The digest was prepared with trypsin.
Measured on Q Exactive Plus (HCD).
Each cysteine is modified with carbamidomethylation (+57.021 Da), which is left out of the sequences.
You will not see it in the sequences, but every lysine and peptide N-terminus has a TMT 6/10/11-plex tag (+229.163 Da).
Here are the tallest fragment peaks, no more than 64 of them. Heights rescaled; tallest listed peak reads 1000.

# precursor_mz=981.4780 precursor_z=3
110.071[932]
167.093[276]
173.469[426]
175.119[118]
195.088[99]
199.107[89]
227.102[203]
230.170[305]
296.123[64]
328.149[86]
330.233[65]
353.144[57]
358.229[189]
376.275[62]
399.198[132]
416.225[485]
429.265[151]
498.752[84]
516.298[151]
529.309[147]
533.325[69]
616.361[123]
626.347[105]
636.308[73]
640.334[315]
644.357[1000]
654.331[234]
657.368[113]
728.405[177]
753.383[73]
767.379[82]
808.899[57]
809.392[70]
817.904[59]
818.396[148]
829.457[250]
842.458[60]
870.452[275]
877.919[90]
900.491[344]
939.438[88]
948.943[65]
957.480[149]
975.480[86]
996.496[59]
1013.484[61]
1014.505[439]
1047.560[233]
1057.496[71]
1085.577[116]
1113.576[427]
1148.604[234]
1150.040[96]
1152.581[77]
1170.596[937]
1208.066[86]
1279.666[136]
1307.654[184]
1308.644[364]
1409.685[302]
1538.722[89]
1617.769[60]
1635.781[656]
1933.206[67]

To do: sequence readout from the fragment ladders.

The neutral mass is 2941.412 Da for the 3+ precursor at m/z 981.4780.

Take water plus a proton (19.018) as the start and read the y series from the C-terminus:
y1 175.119: +156.101 = R
y ion 416.225: +241.106 = residues not identified by this step
y ion 529.309: +113.084 = L/I
y ion 657.368: +128.059 = Q
y ion 728.405: +71.037 = A
y ion 829.457: +101.052 = T
y ion 900.491: +71.034 = A
y ion 1047.560: +147.069 = F
y ion 1148.604: +101.044 = T
y ion 1308.644: +160.040 = C(+57.02)
y ion 1409.685: +101.041 = T
y ion 1538.722: +129.037 = E
y ion 1635.781: +97.059 = P
Step from the last y ion to MH+: 1306.64 = residues not identified by this step

b ladder from the N-terminus, baseline proton = 1.007:
b1 358.229: +357.222 = Q with the terminal +229.16
b2 429.265: +71.036 = A
b3 516.298: +87.033 = S
b4 644.357: +128.059 = Q
b6 870.452: +226.095 = a gap, perhaps E + P
b7 957.480: +87.028 = S
b8 1014.505: +57.025 = G
b9 1113.576: +99.071 = V
b10 1170.596: +57.020 = G
b11 1307.654: +137.058 = H

Result: QASQ[226.095 Da]SGVGHPETCTFATAQL[241.106 Da]R, incomplete where a mass is shown. Leu and Ile weigh the same, so both are written L.

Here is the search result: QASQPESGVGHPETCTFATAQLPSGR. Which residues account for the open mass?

226.095 Da is PE, whose residues add up to 226.095.
241.106 Da is PSG, whose residues add up to 241.106.
The whole peptide comes to 2941.419 Da, against 2941.412 measured.

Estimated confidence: 0.99
Marked peaks: 110.071 [imm(H)], 167.093 [int(GH-CO)], 175.119 [y1], 195.088 [int(GH)], 199.107 [int(PE-CO)], 227.102 [int(PE)], 230.170 [intact tag], 328.149 [int(PET)], 330.233 [a1], 358.229 [b1], 399.198 [y4-NH3], 416.225 [y4], 429.265 [b2], 516.298 [b3], 529.309 [y5], 616.361 [a4], 626.347 [b4-H2O], 644.357 [b4], 654.331 [b11 2+], 657.368 [y6], 728.405 [y7], 767.379 [b13 2+], 808.899 [b14-H2O 2+], 809.392 [b14-NH3 2+], 817.904 [b14 2+], 818.396 [y15 2+], 829.457 [y8], 842.458 [a6], 870.452 [b6], 877.919 [y16-H2O 2+], 900.491 [y9], 939.438 [b16-H2O 2+], 957.480 [b7], 975.480 [parent-H2O 3+], 996.496 [b8-H2O], 1014.505 [b8], 1047.560 [y10], 1057.496 [b18 2+], 1085.577 [a9], 1113.576 [b9], 1148.604 [y11], 1150.040 [y22 2+], 1152.581 [b10-H2O], 1170.596 [b10], 1279.666 [a11], 1307.654 [b11], 1308.644 [y12], 1409.685 [y13], 1538.722 [y14], 1617.769 [b14-NH3], 1635.781 [y15]